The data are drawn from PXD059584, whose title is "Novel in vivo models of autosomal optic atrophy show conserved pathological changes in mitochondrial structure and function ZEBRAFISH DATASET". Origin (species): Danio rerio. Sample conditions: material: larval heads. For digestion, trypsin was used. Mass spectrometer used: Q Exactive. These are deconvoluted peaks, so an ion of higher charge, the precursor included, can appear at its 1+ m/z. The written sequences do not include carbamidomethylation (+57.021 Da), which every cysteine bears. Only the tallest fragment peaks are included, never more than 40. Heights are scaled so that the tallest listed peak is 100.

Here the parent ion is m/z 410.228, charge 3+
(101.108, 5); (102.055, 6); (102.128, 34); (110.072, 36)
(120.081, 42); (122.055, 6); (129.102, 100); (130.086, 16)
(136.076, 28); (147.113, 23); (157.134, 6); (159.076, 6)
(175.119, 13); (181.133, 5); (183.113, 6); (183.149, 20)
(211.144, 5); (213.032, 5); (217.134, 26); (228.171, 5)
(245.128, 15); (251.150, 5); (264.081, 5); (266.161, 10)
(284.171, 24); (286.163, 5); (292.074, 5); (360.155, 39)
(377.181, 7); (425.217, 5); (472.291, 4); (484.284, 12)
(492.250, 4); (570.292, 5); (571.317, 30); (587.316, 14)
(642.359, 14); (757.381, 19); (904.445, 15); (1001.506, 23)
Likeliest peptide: KVPFDASSLHK
Reliability: high, 99%
Mods: none
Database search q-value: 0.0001
From protein: Gelsolin (gsnb, F1QQQ5)
Position in protein: 366-376
Order not fixed by the main ion series: K1-V2, S8-L9
Interpreted peaks:
101.108  a1+
110.072  imm(H)
120.081  imm(F)
129.102  y1-H2O+
130.086  y1-NH3+
147.113  y1+
159.076  AS internal
211.144  b2-NH3+
217.134  PF-CO internal
228.171  b2+
245.128  PF internal
251.150  LH internal
266.161  y2-H2O+
284.171  y2+
286.163  y5++
360.155  PFD internal
425.217  SSLH internal
472.291  b4+
484.284  y4+
492.250  y9-H2O++
570.292  b5-NH3+
571.317  y5+
587.316  b5+
642.359  y6+
757.381  y7+
904.445  y8+
1001.506  y9+